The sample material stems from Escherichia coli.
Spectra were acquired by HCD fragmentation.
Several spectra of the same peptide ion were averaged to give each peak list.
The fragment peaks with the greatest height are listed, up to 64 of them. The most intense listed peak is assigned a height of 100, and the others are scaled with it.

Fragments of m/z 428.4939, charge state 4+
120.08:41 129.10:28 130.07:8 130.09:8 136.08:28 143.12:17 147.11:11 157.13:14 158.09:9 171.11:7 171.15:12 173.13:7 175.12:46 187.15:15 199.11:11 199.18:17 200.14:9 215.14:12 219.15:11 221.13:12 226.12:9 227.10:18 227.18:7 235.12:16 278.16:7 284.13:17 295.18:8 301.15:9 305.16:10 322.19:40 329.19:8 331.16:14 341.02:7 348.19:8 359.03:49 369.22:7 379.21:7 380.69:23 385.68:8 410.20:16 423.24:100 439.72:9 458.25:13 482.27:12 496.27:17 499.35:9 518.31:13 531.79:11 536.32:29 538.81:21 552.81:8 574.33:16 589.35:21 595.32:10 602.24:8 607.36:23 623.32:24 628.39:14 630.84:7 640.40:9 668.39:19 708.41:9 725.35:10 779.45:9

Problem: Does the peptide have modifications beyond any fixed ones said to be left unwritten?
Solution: No reportable modification.

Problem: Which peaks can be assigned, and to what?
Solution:
  175.12 y1 +R
  322.19 y2 +F
  423.24 y3 +T
  536.32 y4 +L
  607.36 y5 +A
  215.14 b2 +IT
  595.32 b5 +DHK
  708.41 b6 +L
  496.27 b9++ +PEG
  552.81 b10++ +I
  158.09 y1-NH3
  305.16 y2-NH3
  518.31 y4-H2O
  589.35 y5-H2O
  295.18 y5-H2O++
  187.15 a2
  143.12 int GI-CO
  171.11 int GI
  199.11 int PE-CO
  227.10 int PE
  284.13 int PEG
  120.08 imm(F)

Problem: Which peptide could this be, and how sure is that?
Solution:
1. ITDHKLPEGIALTFR - confident, 99%

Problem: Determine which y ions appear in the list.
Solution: y1, y2, y3, y4 and y5.